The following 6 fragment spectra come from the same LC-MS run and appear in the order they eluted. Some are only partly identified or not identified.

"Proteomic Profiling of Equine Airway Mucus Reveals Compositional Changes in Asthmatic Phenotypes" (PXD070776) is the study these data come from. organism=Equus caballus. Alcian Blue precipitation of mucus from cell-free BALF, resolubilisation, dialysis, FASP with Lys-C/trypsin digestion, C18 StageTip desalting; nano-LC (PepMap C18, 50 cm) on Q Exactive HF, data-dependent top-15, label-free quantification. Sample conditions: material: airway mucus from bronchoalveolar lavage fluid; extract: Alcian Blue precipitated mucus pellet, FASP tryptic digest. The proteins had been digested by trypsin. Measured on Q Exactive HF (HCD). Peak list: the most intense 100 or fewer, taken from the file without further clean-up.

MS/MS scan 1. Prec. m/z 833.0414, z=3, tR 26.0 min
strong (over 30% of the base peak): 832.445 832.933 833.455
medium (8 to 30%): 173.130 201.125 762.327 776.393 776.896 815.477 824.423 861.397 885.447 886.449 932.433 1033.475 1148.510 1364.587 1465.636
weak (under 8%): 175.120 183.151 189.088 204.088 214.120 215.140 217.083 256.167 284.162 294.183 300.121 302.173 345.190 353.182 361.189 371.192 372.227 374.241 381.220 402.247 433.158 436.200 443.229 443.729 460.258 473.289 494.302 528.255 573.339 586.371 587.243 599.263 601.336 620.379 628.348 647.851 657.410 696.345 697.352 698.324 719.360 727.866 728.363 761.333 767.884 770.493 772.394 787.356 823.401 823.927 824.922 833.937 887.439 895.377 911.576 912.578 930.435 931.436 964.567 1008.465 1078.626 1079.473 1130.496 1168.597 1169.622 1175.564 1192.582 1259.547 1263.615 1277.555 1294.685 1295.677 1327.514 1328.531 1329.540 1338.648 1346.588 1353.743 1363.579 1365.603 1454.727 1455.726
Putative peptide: RQENPAPASGGGGGEQDFM(ox)SDLMK selected as M+2 (35%); else RQENPAPASGGGGGEQDFMSDLM(ox)K selected as M+2 (15%)
The doubt is over which residue is modified.
Observed mass: 2496.102 Da (M+2 peak)
Assigned peaks, taking the likeliest candidate: b6 696.345, b4 528.255, y9 1130.496, y10 1259.547, b6 13C 697.352, y7-CH4SO 823.401

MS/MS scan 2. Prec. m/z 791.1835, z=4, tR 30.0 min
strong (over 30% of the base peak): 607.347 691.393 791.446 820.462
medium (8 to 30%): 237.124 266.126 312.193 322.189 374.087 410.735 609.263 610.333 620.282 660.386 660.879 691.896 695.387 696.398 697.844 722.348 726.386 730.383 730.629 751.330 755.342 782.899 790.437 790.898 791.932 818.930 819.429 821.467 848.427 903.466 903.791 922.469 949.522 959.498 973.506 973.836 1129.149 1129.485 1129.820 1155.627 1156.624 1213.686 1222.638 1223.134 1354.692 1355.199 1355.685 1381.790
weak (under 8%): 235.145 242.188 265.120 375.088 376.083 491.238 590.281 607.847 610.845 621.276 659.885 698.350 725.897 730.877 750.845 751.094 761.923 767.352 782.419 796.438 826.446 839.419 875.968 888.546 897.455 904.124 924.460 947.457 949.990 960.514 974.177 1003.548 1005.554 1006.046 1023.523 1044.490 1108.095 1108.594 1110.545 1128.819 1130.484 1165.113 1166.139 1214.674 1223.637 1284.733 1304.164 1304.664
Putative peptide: KIPITYDNGFLFIHTDKPVYTPHQSVK selected as M+3 (75%); else KIPITYDN(deam)GFLFIHTDKPVYTPHQSVK selected as M+2 (15%)
A deamidated peptide is hard to tell from a heavier isotope of the unmodified one.
Observed mass: 3160.705 Da (M+3 peak)
Assigned peaks, taking the likeliest candidate: y6 695.387, y10 13C 1156.624, y10 1155.627, y14++ 13C 819.429, y8 959.498, y14++ 818.930, y7 796.438, b2 242.188, y17++ 1005.554, b13++ 761.923

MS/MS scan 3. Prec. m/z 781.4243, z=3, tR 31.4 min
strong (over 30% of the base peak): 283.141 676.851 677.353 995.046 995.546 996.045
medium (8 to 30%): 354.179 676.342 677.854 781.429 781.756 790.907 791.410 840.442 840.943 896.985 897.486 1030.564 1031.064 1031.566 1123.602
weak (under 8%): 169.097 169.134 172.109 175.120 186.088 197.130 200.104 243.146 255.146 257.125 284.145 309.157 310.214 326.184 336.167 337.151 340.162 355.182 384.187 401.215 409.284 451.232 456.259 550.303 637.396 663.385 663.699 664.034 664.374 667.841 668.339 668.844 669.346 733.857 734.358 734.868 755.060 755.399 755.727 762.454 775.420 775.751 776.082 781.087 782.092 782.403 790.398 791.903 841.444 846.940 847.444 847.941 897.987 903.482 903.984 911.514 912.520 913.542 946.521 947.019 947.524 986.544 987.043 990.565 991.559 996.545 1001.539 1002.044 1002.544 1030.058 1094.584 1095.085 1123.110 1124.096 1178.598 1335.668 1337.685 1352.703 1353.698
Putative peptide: unknown
Observed mass: 2341.251 Da

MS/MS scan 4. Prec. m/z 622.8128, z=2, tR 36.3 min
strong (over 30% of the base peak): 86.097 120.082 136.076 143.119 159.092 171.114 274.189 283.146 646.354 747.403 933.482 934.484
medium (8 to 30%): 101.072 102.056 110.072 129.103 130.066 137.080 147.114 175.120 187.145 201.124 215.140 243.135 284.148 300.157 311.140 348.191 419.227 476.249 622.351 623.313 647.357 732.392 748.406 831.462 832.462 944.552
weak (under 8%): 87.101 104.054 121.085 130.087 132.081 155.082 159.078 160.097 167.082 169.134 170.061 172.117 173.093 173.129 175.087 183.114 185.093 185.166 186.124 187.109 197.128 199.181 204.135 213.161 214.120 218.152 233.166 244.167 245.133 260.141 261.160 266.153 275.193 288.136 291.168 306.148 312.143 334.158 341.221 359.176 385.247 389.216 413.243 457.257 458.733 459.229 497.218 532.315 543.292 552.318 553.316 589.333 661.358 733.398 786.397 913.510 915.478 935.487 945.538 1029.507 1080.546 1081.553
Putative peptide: YFWTGLSDVR selected as M+1 (99%)
Modifications: none; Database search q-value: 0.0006; Observed mass: 1243.611 Da (M+1 peak)
Assigned peaks: imm Y 136.076, imm L/I 86.097, imm W 159.092, a2 283.146, y2 274.189, y8 933.482, y7 747.403, imm F 120.082, y6 646.354, internal GL 171.114, internal GL-CO 143.119, y8 13C 934.484, y7 13C 748.406, y1 175.120, b2 311.140, internal LS 201.124, y6 13C 647.357, a2 13C 284.148, y4 476.249, imm Y 13C 137.080, y2 13C 275.193, y5 589.333, y9 1080.546, y8 13C2 935.487, internal LS-CO 173.129, imm W 13C 160.097, imm L/I 13C 87.101, y8-H2O 915.478, internal WT 288.136, internal TG 159.078, y9 13C 1081.553, imm F 13C 121.085, b3 497.218, internal FW 334.158, internal LS-H2O 183.114, internal WT-CO 260.141, y3 389.216, y8-NH3++ 458.733, internal GL 13C 172.117, b2 13C 312.143

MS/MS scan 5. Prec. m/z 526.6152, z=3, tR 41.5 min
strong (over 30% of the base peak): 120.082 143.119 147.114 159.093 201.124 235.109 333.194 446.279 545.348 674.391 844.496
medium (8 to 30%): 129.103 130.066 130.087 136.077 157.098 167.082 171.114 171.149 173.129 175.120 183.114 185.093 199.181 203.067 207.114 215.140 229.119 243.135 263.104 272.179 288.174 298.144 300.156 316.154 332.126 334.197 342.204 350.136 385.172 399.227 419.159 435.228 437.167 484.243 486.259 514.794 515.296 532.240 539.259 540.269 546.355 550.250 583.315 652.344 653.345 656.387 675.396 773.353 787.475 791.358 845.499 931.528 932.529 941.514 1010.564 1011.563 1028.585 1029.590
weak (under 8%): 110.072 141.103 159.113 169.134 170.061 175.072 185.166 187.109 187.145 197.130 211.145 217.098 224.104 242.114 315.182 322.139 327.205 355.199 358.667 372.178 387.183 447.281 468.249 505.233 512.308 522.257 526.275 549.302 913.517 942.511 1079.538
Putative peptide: ISDFSPSGLEVIWK (99%)
Modifications: none; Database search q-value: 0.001; Observed mass: 1576.824 Da
Assigned peaks: y2 333.194, imm F 120.082, y5 674.391, imm W 159.093, y3 446.279, y7 844.496, y4 545.348, internal FS 235.109, b2 201.124, y1 147.114, internal GL-CO 143.119, internal SDF 350.136, y8 931.528, a2 173.129, internal SP 185.093, y9 1028.585, internal EV 229.119, b5-H2O 532.240, y9-H2O 1010.564, internal SDFS 437.167, y9++ 514.794, b5 550.250, internal SD 203.067, y5 13C 675.396, internal GL 171.114, internal LE 243.135, internal LEV 342.204, y1-H2O 129.103, y7 13C 845.499, y1-NH3 130.087, internal GLEV 399.227, b3 316.154, internal SP-CO 157.098, internal GLE 300.156, internal LE-CO 215.140, internal DF 263.104, y8 13C 932.529, internal SP-H2O 167.082, y2 13C 334.197, internal PSGLE 484.243, b8 791.358, y6 787.475, y9++ 13C 515.296, internal FS-CO 207.114, y9 13C 1029.590, b8-H2O 773.353, b2-H2O 183.114, internal PSGLEV 583.315, y4 13C 546.355, internal SDF-H2O 332.126, b3-H2O 298.144, y9-H2O 13C 1011.563, internal PSG 242.114, a5 522.257, y8-H2O 913.517, y3 13C 447.281, internal PSGL 355.199, y10-H2O++ 549.302, internal PSG-H2O 224.104, internal FS-H2O 217.098, y2-H2O 315.182, internal SD-CO 175.072

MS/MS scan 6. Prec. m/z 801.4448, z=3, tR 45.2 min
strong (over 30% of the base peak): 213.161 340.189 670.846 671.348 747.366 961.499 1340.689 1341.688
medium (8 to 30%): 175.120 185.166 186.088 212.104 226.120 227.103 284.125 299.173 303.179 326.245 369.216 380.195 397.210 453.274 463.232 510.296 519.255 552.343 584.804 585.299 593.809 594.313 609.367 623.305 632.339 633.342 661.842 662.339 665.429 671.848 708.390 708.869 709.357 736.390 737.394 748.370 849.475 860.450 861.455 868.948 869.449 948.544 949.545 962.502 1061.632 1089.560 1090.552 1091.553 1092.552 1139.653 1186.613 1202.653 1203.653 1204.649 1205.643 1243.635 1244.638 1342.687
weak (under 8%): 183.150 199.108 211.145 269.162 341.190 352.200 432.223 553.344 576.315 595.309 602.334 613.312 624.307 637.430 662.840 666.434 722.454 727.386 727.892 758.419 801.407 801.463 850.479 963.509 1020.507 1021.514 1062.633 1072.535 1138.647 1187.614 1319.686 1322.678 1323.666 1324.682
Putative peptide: LVLPELPGEIPGPQTLDLSEQR selected as M+1 (99%)
Modifications: none; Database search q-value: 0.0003; Observed mass: 2401.313 Da (M+1 peak)
Assigned peaks: y12++ 670.846, y12 1340.689, y12++ 13C 671.348, y12 13C 1341.688, y8 961.499, y6 747.366, internal LPE 340.189, b2 213.161, y7 860.450, y10++ 593.809, internal PGE 284.125, y5 632.339, internal ELPG 397.210, internal PE 227.103, a2 185.166, y11 1243.635, internal PELPGE 623.305, b6 665.429, y8 13C 962.502, b5 552.343, y4 519.255, b9 948.544, y10++ 13C 594.313, y12++ 13C2 671.848, y2 303.179, internal PGPQ 380.195, internal PQ 226.120, y11 13C 1244.638, y6 13C 748.370, y10 1186.613, b10 1061.632, y12 13C2 1342.687, internal LPEL 453.274, y12-NH3++ 662.339, y1 175.120, y10-NH3++ 585.299, y7 13C 861.455, y12-H2O++ 661.842, y16++ 868.948, y16++ 13C 869.449, y9 1089.560, y5 13C 633.342, b9 13C 949.545, b3 326.245, y10-H2O++ 584.804, y12-NH3 1323.666, b10 13C 1062.633, y10 13C 1187.614, y9-NH3 1072.535, b6 13C 666.434, internal LPE 13C 341.190, y12-H2O 1322.678, internal PELPGE 13C 624.307, a6 637.430, y13++ 727.386, internal LP 211.145, b5 13C 553.344, y8 13C2 963.509, y3 432.223, y13++ 13C 727.892, y12-NH3++ 13C 662.840, internal PE-CO 199.108, internal LP-CO 183.150, y11-H2O++ 613.312